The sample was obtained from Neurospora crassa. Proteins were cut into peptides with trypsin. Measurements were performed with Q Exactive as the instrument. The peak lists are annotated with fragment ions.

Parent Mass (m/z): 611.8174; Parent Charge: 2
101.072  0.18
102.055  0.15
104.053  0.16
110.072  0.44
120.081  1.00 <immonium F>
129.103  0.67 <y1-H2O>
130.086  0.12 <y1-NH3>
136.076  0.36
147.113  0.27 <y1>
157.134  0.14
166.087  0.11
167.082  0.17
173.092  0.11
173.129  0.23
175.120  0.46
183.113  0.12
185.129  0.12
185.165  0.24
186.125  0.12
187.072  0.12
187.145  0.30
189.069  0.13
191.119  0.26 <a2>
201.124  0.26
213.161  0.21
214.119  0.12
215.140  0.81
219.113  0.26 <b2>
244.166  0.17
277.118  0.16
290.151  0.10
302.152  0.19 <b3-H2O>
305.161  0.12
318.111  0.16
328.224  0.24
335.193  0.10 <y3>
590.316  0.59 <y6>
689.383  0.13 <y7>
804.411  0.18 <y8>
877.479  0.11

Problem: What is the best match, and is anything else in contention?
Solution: FATVDVPSASTK - 99%

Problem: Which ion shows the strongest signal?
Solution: You are looking at immonium F at m/z 120.081, which corresponds to the immonium ion of phenylalanine.